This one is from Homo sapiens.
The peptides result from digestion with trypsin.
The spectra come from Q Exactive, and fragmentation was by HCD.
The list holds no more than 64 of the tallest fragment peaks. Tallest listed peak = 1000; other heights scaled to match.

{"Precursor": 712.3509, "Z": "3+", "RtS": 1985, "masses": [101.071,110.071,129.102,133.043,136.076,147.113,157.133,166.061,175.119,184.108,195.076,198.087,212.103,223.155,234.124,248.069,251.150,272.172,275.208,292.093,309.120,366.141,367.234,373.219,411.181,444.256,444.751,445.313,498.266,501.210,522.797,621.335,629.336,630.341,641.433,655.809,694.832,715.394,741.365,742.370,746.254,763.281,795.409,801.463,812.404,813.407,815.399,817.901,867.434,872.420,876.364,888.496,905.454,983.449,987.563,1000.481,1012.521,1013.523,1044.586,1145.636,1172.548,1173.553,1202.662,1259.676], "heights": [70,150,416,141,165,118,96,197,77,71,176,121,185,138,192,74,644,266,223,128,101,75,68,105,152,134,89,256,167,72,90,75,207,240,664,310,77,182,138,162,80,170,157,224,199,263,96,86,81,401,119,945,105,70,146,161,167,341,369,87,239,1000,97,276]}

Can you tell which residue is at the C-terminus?
Lysine [K].

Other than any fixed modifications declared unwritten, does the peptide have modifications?
Yes. Mods: carbamidomethylation on C6 and carbamidomethylation on C15.

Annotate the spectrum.
147.113 → y1
275.208 → y2
445.313 → y4
641.433 → y6
801.463 → y7
888.496 → y8
444.751 → y8(2+)
987.563 → y9
1044.586 → y10
522.797 → y10(2+)
1145.636 → y11
1202.662 → y12
1259.676 → y13
630.341 → y13(2+)
715.394 → y15(2+)
795.409 → y16(2+)
905.454 → y18(2+)
212.103 → b2
763.281 → b7
876.364 → b8
129.102 → y1-H2O
621.335 → y13-H2O(2+)
195.076 → b2-NH3
309.120 → b3-NH3
366.141 → b4-NH3
746.254 → b7-NH3
184.108 → a2
248.069 → internal-SC[+57.0215]
367.234 → internal-PVGI
133.043 → C(cam) immonium
136.076 → Y immonium

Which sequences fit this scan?
NPNGYC[+57.0215]GLGGTGVSC[+57.0215]PVGIKK
Confidence: 0.99
Likely also present: LHC[+57.0215]SIAGWPEPR, 2+, precursor 711.85. Ions: y1 175.119, b2 251.150, y2 272.172, b3 411.181, y4 498.266, y6 741.365, y7 812.404, y9 1012.521, y10 1172.548